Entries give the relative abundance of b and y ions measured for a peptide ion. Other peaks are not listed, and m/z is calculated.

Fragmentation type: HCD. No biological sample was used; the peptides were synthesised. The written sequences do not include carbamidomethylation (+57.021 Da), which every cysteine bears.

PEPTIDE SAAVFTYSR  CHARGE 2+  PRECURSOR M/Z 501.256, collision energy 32
159.076 440 b2
175.119 310 y1
230.114 490 b3
262.151 50 y2
329.182 50 b4
425.214 100 y3
526.262 270 y4
577.298 30 b6
673.330 999 y5
772.399 300 y6
843.436 340 y7

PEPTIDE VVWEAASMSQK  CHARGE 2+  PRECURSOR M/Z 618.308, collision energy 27
147.113 140 y1
199.144 320 b2
275.171 30 y2
362.203 110 y3
385.223 90 b3
493.244 60 y4
514.266 90 b4
519.240 410 y9²⁺
568.774 50 y10²⁺
580.276 210 y5
585.303 60 b5
651.313 260 y6
656.340 40 b6
722.350 699 y7
851.393 500 y8
1037.472 999 y9
1136.541 40 y10

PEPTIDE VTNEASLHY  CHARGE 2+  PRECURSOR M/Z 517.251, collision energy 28
182.081 80 y1
201.123 370 b2
315.166 30 b3
319.140 350 y2
417.193 80 y7²⁺
426.714 20 b8²⁺
432.224 60 y3
444.209 50 b4
467.717 120 y8²⁺
515.246 10 b5
519.256 230 y4
590.293 400 y5
719.336 270 y6
833.379 999 y7
852.421 30 b8
934.427 509 y8

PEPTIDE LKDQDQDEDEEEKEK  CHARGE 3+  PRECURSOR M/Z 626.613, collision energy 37
147.113 453 y1
242.186 494 b2
267.150 31 y4²⁺
276.155 587 y2
300.653 134 b5²⁺
331.671 31 y5²⁺
357.213 288 b3
364.682 31 b6²⁺
396.193 103 y6²⁺
404.250 824 y3
422.196 82 b7²⁺
453.706 175 y7²⁺
485.272 165 b4
518.227 51 y8²⁺
533.293 711 y4
544.231 31 b9²⁺
575.741 82 y9²⁺
600.299 463 b5
639.770 62 y10²⁺
662.336 773 y5
728.357 124 b6
761.313 124 y12²⁺
791.378 711 y6
818.826 288 y13²⁺
843.384 402 b7
882.874 165 y14²⁺
906.405 999 y7
972.427 41 b8
1035.448 381 y8
1087.454 165 b9
1150.475 505 y9
1216.496 51 b10
1278.533 82 y10
1393.560 216 y11

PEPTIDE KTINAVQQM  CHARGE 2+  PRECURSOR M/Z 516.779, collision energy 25
150.058 390 y1
230.150 30 b2
264.661 20 b5²⁺
278.117 440 y2
314.195 130 b6²⁺
343.234 100 b3
378.224 220 b7²⁺
406.175 160 y3
442.253 160 b8²⁺
457.277 60 b4
505.244 40 y4
528.314 380 b5
576.281 30 y5
627.382 999 b6
690.324 30 y6
755.441 819 b7
883.500 360 b8

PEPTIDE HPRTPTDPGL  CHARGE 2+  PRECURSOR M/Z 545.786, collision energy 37
132.102 70 y1
189.123 60 y2
235.119 120 b2
286.176 699 y3
345.688 20 b6²⁺
391.220 40 b3
401.203 40 y4
403.201 320 b7²⁺
451.728 30 b8²⁺
480.238 60 b9²⁺
492.268 40 b4
690.368 20 b6
805.395 999 b7
856.452 30 y8
953.505 390 y9
959.469 80 b9